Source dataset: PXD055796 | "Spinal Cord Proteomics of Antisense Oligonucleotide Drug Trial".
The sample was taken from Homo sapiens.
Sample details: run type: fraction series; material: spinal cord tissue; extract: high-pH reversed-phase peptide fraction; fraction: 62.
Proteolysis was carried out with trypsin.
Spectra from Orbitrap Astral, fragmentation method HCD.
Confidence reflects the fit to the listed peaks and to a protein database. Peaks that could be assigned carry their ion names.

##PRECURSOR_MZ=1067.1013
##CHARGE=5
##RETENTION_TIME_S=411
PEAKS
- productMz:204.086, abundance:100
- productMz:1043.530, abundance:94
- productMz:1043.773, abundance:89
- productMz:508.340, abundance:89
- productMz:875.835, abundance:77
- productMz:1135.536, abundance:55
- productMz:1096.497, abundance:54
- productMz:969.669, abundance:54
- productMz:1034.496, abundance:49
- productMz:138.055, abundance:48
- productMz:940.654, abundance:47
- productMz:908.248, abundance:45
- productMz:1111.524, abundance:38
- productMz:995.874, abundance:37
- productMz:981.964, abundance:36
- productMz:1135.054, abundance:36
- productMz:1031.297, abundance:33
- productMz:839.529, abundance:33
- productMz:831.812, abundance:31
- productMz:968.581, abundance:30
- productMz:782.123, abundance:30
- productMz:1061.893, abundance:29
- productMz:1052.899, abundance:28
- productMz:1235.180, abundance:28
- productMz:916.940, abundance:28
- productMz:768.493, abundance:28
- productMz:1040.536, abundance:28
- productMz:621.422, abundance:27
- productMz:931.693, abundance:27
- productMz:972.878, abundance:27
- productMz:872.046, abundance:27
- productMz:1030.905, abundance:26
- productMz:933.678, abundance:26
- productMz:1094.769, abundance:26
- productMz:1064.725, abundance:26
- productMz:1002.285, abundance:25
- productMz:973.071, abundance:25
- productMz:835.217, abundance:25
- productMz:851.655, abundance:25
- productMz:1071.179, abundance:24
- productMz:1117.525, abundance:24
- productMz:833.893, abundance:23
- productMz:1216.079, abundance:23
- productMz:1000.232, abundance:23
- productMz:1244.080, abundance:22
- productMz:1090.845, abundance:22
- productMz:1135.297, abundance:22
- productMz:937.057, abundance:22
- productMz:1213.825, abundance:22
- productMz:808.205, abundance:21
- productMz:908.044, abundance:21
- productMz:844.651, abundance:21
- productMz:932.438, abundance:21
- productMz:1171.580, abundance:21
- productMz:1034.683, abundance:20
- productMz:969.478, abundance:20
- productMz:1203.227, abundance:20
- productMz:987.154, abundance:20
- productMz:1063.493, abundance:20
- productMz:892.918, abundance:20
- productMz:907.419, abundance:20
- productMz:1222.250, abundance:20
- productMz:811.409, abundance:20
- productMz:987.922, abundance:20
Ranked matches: not identified